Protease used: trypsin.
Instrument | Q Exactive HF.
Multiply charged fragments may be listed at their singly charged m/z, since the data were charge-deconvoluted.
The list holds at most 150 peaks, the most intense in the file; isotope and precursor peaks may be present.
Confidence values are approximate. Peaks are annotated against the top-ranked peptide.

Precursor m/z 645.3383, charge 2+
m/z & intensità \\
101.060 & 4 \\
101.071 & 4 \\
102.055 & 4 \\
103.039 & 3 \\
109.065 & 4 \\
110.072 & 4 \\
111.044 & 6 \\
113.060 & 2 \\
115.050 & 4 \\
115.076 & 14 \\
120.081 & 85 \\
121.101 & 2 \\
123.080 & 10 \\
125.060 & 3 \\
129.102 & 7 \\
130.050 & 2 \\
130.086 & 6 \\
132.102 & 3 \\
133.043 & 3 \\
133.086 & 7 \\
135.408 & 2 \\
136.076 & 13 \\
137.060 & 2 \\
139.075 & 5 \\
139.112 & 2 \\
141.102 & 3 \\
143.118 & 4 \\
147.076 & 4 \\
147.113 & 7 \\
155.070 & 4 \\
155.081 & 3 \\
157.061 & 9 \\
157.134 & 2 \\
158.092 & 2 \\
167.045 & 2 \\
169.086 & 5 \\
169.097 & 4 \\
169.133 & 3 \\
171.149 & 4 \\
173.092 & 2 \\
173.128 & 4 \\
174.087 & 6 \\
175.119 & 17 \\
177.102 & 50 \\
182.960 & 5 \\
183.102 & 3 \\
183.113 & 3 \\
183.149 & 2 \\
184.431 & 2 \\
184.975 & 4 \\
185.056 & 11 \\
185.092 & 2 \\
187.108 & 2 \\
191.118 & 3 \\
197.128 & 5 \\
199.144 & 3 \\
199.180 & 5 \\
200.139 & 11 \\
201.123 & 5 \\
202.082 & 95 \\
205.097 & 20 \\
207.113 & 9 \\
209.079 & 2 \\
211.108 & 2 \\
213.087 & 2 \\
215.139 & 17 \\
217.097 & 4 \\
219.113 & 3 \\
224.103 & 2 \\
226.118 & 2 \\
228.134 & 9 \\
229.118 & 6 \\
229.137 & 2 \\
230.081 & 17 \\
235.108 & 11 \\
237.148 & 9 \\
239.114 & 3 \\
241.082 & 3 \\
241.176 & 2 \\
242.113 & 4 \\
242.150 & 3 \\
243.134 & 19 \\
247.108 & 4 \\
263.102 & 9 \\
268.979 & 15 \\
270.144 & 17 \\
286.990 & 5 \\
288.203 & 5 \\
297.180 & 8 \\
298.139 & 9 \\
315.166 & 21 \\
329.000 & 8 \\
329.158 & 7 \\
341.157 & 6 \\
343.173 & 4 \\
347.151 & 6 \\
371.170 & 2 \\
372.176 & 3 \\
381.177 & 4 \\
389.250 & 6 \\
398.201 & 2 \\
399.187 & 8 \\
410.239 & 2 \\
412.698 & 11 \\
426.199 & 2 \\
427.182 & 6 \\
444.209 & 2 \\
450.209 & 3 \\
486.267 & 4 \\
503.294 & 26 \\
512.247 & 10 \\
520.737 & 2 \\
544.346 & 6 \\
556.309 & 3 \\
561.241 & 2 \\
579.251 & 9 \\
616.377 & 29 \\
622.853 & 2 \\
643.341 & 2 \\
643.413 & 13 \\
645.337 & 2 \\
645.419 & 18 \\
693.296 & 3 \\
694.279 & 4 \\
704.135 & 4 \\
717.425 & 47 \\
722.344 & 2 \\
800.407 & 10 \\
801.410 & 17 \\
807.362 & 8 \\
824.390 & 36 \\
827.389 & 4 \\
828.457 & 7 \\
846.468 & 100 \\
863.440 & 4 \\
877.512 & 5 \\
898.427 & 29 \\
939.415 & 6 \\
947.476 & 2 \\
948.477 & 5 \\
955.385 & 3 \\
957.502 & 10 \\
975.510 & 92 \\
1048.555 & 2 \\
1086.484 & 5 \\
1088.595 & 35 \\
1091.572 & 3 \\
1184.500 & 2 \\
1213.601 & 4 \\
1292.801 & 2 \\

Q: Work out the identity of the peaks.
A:
| m/z | ion |
|---|---|
| 102.055 | imm. E |
| 158.092 | y1-NH3 |
| 174.087 | a2 |
| 175.119 | y1 |
| 185.056 | b2-NH3 |
| 197.128 | internal-TL-H2O |
| 200.139 | internal-NL-CO |
| 202.082 | b2 |
| 215.139 | internal-TL |
| 228.134 | internal-NL |
| 229.137 | internal-NL M+1 |
| 243.134 | internal-LE |
| 288.203 | y2 |
| 298.139 | b3-NH3 |
| 315.166 | b3 |
| 372.176 | internal-LEE |
| 389.250 | y3 |
| 426.199 | b4-H2O |
| 427.182 | b4-NH3 |
| 444.209 | b4 |
| 486.267 | y4-NH3 |
| 503.294 | y4 |
| 616.377 | y5 |
| 645.337 | precursor(2+) |
| 717.425 | y6 |
| 828.457 | y7-H2O |
| 846.468 | y7 |
| 957.502 | y8-H2O |
| 975.510 | y8 |
| 1088.595 | y9 |

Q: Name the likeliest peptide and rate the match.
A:
#1 SNLEETLNTLR, probability 99%

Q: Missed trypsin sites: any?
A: No.

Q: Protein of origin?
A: Chromosome-associated kinesin KIF4A (KIF4A, O95239), residues 318 to 328.

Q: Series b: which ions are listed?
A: b2, b3 and b4.

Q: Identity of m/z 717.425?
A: Identity of m/z 717.425: y6 - the last 6 residues (TLNTLR), charge 1+.